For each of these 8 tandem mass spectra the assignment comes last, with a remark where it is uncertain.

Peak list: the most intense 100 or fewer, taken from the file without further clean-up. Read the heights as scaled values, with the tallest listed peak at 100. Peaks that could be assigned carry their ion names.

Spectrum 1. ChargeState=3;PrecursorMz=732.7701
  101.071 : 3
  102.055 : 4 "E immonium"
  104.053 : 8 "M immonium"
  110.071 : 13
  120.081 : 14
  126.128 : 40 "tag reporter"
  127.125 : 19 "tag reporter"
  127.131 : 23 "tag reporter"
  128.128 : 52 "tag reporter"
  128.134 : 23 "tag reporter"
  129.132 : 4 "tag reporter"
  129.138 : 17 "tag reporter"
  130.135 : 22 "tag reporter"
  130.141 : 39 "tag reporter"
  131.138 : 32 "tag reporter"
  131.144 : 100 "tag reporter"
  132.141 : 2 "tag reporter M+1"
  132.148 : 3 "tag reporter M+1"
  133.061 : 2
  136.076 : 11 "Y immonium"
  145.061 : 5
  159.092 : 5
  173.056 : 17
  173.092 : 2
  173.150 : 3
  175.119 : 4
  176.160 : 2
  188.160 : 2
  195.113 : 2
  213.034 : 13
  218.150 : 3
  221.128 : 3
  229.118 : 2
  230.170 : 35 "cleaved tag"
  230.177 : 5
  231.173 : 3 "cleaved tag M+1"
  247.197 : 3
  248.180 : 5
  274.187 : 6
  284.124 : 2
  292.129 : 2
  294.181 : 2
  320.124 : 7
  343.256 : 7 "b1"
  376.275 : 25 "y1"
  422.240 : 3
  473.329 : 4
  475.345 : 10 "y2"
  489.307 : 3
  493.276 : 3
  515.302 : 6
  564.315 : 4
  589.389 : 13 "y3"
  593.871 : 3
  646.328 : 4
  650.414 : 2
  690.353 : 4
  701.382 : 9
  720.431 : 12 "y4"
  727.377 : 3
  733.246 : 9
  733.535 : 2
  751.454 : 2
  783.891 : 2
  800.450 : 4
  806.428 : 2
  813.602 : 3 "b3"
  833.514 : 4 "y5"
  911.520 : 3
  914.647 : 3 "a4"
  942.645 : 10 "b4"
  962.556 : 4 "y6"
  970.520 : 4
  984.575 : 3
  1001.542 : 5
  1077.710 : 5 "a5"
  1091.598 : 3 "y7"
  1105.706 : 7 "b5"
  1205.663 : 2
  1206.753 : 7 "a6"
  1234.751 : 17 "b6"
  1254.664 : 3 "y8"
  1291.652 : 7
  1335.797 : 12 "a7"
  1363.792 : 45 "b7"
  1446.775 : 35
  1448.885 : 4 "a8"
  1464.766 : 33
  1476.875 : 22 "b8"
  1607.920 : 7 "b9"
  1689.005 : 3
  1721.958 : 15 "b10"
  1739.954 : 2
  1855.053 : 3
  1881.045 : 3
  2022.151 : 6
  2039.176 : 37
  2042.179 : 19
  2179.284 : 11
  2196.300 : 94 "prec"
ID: (tmt)-LLK(tmt)EYQ(deam)ELMNVK(tmt) [99%]
PTMs: a TMT 6/10/11-plex tag on the N-terminus, a TMT 6/10/11-plex tag on K3, deamidation on Q6 and a TMT 6/10/11-plex tag on K12 | Molecular formula: C92[13C]12H173N18[15N]3O27S | Matched intensity: 67% | Cleavages seen: 10 of 11

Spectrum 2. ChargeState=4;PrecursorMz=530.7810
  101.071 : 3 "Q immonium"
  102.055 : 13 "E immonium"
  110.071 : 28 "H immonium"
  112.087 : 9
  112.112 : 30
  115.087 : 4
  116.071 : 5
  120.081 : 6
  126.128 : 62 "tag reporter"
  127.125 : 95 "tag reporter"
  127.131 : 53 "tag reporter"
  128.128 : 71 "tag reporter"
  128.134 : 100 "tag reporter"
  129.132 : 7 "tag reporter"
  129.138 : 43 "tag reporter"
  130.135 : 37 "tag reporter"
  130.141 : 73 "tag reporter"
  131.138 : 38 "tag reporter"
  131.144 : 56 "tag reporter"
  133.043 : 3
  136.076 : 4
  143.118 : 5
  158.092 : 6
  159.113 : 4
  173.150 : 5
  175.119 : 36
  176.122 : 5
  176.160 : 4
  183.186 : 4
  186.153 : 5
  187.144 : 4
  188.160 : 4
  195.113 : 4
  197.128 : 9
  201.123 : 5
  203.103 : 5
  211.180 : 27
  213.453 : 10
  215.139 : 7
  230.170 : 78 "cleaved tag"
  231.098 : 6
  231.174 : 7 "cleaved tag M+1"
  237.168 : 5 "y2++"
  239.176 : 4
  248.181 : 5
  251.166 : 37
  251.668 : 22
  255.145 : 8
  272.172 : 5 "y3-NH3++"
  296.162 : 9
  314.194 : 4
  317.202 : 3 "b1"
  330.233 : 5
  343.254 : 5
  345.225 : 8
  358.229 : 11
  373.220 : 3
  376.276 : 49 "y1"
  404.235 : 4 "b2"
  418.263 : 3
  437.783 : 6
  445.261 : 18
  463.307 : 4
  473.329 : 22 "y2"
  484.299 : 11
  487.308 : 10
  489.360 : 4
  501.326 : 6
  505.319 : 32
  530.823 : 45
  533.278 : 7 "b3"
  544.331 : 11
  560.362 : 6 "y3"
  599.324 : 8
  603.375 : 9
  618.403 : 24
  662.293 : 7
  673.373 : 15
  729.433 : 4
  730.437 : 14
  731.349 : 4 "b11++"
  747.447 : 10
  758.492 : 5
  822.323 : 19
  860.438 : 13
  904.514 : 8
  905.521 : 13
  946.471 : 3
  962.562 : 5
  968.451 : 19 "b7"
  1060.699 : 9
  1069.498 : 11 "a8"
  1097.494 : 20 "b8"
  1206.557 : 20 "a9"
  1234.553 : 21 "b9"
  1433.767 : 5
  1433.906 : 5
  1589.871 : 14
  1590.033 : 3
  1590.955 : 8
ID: (tmt)-SSEQGLDEHINVSPK(tmt), carrying a sodium ion in place of a proton (+21.982 Da) at an undetermined site [90%]
Source protein: Sciellin (SCEL, O95171)

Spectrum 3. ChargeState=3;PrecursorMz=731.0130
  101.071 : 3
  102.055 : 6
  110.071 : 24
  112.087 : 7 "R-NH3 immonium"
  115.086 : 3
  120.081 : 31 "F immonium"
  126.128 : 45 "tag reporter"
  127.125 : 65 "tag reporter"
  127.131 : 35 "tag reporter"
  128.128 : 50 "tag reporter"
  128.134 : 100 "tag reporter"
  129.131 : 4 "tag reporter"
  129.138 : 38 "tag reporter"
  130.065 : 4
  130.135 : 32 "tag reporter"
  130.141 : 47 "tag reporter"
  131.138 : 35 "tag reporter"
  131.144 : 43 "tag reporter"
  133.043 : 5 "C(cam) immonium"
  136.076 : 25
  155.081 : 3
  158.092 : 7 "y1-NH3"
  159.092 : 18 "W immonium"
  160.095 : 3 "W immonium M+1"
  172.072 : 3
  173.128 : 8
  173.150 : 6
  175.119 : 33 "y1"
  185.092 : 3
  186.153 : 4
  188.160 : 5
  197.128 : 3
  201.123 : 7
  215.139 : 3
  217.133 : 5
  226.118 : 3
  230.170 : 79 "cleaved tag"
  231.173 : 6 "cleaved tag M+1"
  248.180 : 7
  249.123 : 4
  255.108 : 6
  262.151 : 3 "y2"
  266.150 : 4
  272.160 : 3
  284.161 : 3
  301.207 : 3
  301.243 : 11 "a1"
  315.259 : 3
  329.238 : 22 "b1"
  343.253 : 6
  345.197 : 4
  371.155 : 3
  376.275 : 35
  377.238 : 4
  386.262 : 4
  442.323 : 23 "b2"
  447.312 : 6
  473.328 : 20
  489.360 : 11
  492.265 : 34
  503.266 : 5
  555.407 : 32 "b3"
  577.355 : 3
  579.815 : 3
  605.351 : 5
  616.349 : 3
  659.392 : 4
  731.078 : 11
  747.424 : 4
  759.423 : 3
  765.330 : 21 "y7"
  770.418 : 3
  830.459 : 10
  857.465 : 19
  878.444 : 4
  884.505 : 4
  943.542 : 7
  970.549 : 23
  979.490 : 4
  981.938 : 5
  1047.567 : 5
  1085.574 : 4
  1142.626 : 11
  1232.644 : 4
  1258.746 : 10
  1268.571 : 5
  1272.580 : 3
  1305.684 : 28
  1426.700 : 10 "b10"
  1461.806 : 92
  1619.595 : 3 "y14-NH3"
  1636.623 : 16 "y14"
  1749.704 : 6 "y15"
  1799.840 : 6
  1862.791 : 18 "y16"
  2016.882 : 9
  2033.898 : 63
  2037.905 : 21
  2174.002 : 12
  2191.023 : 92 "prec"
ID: (tmt)-VIIPFSGWC(cam)DGNSNMSR with a sodium ion in place of a proton (+21.982 Da) (unlocalised) [40%]

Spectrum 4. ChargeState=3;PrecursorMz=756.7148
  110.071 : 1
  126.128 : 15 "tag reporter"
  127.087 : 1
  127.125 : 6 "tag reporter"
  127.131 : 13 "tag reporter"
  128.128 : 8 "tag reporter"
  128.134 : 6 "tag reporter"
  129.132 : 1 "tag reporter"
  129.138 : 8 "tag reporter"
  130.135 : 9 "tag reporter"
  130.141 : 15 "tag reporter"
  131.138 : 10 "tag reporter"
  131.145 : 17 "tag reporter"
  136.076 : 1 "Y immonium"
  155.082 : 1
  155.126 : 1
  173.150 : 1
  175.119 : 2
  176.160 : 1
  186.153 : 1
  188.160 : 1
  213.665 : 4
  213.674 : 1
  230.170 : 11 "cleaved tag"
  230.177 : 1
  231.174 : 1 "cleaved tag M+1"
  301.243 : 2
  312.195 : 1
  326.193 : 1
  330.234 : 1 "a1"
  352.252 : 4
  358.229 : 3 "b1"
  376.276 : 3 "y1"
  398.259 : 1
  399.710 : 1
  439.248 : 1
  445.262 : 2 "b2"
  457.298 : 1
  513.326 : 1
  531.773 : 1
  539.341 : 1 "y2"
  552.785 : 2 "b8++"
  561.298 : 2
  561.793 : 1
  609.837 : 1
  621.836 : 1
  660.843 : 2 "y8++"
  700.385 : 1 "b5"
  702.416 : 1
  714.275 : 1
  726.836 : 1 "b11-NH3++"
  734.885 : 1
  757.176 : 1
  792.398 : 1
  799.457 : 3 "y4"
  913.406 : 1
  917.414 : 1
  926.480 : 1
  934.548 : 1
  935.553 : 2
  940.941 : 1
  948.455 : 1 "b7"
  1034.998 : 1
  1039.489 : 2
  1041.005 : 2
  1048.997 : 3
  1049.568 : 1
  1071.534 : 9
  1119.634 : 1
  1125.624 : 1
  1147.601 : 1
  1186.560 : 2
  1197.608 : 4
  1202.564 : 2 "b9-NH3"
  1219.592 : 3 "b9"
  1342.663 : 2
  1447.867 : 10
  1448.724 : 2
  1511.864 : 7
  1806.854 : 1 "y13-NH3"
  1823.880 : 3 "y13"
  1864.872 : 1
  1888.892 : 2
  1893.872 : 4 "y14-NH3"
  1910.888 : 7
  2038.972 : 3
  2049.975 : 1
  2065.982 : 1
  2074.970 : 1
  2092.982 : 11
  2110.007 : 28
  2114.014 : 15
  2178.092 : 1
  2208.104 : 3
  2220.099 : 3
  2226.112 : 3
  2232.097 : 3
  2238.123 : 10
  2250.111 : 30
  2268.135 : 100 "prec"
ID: (tmt)-QSPASPERDYSPYYK(tmt), carrying a sodium ion in place of a proton (+21.982 Da) at an undetermined site [40%]

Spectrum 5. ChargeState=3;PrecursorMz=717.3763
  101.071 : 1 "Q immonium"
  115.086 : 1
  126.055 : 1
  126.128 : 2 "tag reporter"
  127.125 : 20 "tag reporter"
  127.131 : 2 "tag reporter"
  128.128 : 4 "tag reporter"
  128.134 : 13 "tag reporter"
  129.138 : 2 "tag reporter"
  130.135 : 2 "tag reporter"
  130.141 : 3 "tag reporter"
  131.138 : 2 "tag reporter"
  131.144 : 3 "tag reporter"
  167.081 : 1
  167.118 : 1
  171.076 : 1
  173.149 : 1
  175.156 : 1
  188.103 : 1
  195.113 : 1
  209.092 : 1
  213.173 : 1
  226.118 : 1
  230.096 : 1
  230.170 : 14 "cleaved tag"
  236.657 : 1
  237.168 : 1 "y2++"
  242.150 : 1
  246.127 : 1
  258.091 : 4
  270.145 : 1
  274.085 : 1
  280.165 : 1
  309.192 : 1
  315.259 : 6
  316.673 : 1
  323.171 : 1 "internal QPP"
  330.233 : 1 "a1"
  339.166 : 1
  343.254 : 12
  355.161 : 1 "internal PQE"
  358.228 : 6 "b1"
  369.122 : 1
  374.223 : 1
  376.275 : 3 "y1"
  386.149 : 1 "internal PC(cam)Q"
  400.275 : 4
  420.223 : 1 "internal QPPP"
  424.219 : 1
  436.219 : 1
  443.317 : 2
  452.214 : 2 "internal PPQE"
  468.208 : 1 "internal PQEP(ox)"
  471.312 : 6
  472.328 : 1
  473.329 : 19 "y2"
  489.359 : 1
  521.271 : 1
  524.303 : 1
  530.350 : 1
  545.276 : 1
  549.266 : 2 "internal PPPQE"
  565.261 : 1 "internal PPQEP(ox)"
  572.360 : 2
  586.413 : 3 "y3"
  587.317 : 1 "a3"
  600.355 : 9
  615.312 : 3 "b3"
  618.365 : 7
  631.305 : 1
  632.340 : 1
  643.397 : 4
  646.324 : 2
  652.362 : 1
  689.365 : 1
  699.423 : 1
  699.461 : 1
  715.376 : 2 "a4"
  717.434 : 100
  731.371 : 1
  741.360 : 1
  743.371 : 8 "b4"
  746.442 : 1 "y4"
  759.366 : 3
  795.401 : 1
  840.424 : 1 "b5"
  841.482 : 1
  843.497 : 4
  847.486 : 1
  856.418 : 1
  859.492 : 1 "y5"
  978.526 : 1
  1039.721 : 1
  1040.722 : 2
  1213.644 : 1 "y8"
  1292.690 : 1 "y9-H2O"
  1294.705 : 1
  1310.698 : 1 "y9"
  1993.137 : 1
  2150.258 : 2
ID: (tmt)-QPC(cam)QPPPQEP(ox)C(cam)IPK(tmt) [40%]; or (tmt)-QPC(cam)QPPP(ox)QEPC(cam)IPK(tmt) [30%]

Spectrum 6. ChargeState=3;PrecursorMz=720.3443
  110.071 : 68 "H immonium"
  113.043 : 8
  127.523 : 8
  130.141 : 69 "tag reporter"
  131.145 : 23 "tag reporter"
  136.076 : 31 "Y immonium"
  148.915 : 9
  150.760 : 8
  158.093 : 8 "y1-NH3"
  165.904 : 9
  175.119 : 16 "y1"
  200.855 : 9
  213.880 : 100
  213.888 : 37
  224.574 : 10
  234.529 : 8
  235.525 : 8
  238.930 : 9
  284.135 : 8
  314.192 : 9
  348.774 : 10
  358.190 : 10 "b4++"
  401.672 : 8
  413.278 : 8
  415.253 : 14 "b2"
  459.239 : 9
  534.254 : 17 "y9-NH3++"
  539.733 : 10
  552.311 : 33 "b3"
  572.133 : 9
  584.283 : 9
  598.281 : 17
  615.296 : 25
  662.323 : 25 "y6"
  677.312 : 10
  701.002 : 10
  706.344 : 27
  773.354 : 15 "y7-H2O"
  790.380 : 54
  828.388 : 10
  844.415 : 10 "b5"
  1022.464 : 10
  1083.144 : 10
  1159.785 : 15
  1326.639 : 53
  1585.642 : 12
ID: (tmt)-GQHYEGSSHRQ(deam)SQQGSR [70%]

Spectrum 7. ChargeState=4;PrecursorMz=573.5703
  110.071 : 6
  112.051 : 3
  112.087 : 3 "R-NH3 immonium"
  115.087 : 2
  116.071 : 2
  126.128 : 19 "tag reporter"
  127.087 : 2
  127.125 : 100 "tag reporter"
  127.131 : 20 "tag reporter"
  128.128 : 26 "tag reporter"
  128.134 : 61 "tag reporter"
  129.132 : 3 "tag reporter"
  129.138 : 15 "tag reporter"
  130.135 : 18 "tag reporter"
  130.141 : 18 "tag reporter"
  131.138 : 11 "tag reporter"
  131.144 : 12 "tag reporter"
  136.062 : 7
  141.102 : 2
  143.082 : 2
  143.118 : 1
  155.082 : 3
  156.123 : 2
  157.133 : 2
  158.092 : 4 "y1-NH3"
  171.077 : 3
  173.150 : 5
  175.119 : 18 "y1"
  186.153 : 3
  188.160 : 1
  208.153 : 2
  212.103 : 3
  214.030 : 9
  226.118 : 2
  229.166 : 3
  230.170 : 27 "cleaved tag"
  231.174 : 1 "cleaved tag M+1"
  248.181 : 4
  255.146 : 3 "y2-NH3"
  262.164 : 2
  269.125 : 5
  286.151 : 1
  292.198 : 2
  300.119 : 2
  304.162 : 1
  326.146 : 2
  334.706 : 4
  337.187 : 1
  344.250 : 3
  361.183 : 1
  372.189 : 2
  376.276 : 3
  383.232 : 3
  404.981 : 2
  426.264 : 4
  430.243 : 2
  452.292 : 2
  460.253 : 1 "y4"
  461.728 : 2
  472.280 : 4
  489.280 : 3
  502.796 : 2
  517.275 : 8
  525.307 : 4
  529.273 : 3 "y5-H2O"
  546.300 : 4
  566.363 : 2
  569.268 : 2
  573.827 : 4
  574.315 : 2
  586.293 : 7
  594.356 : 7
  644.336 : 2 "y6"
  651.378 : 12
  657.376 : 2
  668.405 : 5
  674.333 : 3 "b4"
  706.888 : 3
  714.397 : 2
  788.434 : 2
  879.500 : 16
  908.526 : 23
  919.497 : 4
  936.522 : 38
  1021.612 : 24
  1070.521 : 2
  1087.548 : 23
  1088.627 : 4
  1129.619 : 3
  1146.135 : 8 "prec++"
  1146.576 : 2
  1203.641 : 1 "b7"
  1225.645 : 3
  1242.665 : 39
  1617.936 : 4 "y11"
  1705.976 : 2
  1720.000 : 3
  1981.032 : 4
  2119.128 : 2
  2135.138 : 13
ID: (tmt)-SNQN(deam)GK(tmt)DSK(tmt)PSSTPR [65%]; or (tmt)-SN(deam)QNGK(tmt)DSK(tmt)PSSTPR [5%]

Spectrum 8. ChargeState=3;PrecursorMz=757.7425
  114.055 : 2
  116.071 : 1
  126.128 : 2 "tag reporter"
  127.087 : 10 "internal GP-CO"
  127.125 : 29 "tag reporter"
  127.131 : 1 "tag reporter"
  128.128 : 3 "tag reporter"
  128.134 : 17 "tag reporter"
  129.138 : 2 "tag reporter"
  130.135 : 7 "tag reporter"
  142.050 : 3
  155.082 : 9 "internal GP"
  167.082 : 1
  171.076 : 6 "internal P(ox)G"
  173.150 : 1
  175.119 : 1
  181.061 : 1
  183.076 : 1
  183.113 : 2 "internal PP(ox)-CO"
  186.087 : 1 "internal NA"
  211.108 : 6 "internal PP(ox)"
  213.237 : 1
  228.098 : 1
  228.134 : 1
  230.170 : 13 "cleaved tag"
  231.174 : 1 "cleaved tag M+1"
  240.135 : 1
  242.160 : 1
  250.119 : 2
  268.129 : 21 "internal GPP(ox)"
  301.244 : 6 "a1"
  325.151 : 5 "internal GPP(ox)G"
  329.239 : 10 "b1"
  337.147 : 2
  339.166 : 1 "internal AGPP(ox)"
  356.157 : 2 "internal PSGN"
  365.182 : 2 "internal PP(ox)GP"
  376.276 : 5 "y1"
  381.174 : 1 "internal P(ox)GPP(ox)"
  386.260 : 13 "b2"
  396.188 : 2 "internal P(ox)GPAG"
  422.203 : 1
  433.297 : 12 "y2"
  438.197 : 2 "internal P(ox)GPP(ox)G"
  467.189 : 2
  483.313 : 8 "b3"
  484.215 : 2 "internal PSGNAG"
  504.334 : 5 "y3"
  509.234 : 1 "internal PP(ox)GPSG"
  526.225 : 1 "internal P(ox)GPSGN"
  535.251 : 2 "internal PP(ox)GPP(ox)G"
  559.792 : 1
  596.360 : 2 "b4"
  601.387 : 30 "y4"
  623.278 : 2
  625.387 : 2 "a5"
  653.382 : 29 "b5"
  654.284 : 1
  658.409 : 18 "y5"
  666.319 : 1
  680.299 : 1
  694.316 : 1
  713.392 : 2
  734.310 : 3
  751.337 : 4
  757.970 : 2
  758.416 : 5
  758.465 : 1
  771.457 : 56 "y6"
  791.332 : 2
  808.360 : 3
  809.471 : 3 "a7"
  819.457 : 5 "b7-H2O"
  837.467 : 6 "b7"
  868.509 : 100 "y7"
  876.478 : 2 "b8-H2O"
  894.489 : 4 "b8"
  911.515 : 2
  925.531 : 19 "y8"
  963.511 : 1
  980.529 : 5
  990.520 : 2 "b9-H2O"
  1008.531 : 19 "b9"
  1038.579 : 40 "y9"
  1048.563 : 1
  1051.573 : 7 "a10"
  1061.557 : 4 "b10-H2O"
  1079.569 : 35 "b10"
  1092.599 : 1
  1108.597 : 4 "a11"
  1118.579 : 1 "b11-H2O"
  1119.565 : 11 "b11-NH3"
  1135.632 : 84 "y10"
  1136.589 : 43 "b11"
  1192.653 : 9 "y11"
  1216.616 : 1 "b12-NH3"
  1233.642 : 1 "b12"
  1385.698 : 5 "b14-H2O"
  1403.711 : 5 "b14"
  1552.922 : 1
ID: (tmt)-VGPP(ox)GPSGNAGPP(ox)GPP(ox)GPAGK(tmt) [90%]
PTMs: a TMT 6/10/11-plex tag on the N-terminus, oxidation on P4, oxidation on P13, oxidation on P16 and a TMT 6/10/11-plex tag on K21 | Molecular formula: C94[13C]8H161N25[15N]2O31 | Matched intensity: 92% | Cleavages seen: 19 of 20 | Source protein: Collagen alpha-1(I) chain (COL1A1, P02452)

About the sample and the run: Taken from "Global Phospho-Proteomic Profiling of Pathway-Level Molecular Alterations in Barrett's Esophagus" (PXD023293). Material from Homo sapiens was analysed. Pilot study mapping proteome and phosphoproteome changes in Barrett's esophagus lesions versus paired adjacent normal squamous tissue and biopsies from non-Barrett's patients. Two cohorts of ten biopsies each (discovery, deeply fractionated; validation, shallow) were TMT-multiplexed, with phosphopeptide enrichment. Peptides were produced with trypsin as the protease. Run on Q Exactive HF-X. These are deconvoluted peaks, so an ion of higher charge, the precursor included, can appear at its 1+ m/z.